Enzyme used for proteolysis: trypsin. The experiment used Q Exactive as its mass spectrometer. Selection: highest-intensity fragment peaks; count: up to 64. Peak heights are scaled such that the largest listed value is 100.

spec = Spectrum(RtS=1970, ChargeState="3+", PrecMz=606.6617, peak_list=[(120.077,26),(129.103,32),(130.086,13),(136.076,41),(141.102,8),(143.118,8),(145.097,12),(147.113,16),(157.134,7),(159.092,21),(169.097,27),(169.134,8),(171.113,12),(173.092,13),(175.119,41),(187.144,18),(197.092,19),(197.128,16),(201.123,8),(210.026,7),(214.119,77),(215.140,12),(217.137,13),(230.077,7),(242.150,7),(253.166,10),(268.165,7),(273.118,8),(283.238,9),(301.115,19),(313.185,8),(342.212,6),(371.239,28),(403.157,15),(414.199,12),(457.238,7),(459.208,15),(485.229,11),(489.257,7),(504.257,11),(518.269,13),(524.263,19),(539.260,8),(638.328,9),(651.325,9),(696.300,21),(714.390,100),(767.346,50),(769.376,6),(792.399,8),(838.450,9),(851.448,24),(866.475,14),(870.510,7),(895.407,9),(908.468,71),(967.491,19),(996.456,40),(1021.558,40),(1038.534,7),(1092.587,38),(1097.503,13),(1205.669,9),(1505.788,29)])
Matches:
  VNVN[+0.9840]GGAIAIGHPVGASGAR	0.95
Modified residues: deamidation on N4
Matched intensity: 43%
Bond coverage: 11 of 19
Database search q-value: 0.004
Observed mass: 1816.963 Da
Peak assignments: 175.119 is y1+, 518.269 is y6+, 714.390 is y8+, 851.448 is y9+, 908.468 is y10+, 1021.558 is y11+, 1092.587 is y12+, 1205.669 is y13+, 1505.788 is y17+, 214.119 is b2+, 313.185 is b3+, 485.229 is b5+, 197.092 is b2-NH3+, 457.238 is a5+, 230.077 is int N[+0.9840]GG, 242.150 is int GAI, 273.118 is int GASG, 301.115 is int N[+0.9840]GGA